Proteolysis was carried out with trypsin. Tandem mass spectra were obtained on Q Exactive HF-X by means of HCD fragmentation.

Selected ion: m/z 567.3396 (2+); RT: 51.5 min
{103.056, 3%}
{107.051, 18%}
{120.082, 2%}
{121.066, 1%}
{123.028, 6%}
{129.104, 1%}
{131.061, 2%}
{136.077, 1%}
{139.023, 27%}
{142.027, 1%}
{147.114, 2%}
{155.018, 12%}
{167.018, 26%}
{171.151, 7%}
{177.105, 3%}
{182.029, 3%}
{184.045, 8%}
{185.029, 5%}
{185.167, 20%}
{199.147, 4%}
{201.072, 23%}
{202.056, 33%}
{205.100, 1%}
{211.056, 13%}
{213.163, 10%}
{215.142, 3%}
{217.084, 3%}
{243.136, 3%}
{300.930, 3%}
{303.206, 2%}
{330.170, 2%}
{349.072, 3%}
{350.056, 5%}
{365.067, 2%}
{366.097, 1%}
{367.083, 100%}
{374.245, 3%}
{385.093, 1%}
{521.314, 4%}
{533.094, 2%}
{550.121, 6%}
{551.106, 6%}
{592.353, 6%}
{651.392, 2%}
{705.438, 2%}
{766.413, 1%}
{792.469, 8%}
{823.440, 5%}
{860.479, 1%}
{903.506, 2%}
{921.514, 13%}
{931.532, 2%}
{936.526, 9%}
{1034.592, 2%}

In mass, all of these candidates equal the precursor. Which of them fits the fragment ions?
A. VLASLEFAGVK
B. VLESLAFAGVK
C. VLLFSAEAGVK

The peptide is VLESLAFAGVK (B).

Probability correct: 0.99
Interpreted peaks:
- 120.082: imm(F)
- 129.104: y1-18
- 147.114: y1
- 185.167: a2
- 213.163: b2
- 303.206: y3
- 374.245: y4
- 521.314: y5
- 592.353: y6
- 705.438: y7
- 792.469: y8
- 903.506: y9-18
- 921.514: y9
- 1034.592: y10
Probably mixed in: VVLGDYVTLR, charge 2, m/z 567.84; its peaks: b2 199.147, y5 651.392, y6 766.413, y7 823.440, y8 936.526